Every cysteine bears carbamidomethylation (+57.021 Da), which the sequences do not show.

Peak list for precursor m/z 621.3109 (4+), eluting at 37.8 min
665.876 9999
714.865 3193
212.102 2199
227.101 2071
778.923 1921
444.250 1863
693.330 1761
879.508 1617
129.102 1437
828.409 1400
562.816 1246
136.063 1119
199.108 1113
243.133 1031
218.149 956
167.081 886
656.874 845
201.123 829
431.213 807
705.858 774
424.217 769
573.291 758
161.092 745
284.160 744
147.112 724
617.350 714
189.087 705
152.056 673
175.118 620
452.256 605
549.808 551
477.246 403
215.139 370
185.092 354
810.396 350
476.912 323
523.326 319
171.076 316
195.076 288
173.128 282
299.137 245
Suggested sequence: TSLEVSPNPEPPEKPVRT(+79.97)PEAK
Reliability: 0.90
Modified residues: phosphorylation on T18
Precursor error: -0.3 ppm
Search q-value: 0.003
Organism: Homo sapiens
Marked peaks:
129.102 y1-H2O
147.112 y1
161.092 a2
167.081 internal SP-H2O
171.076 b2-H2O
185.092 internal SP
189.087 b2
199.108 internal PE-CO
201.123 y2-NH3
212.102 internal PN
215.139 internal LE-CO
218.149 y2
227.101 internal PE
243.133 internal LE
284.160 b3-H2O
299.137 internal SPN
431.213 b4
476.912 y12(3+)
477.246 y12(3+) M+1
617.350 y11-H3PO4(2+)
665.876 y12-H3PO4(2+)
705.858 y12-H2O(2+)
714.865 y12(2+)
778.923 y14-H3PO4(2+)
810.396 b8-H2O
828.409 b8
879.508 y8-H3PO4

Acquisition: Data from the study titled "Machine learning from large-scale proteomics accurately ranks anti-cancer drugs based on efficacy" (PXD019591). In terms of species, the sample is from Homo sapiens. The sample: material: cancer cell line. Digestion of the proteins employed trypsin. Instrument: Q Exactive Plus.